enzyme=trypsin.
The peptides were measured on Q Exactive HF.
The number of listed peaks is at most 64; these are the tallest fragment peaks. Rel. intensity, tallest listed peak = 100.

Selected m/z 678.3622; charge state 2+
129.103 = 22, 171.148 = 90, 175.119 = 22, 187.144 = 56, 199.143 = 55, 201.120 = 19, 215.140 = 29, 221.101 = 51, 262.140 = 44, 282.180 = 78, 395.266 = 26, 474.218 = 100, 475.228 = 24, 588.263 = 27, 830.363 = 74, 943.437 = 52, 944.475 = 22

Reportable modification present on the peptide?
No, none.

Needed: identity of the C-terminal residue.
It is lysine (K).

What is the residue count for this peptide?
The peptide is 13 residues long.

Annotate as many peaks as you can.
262.140: y2
474.218: y4
588.263: y5
830.363: y8
943.437: y9
199.143: b2
129.103: y1-18
282.180: b3-18
395.266: b4-18
171.148: a2
187.144: int(TI-28)
215.140: int(TI)

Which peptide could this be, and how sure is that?
#1 VVTIIGNANPDDK (very strong, 99%)

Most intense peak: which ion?
The signal at m/z 474.218 corresponds to y4, namely the last 4 residues (PDDK), charge 1+.

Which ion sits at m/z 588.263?
At m/z 588.263 the ion is y5, which denotes the last 5 residues (NPDDK), charge 1+.

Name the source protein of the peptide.
DNA-directed RNA polymerase subunit beta (rpoB, Q04IK6, Streptococcus pneumoniae), residues 364 to 376.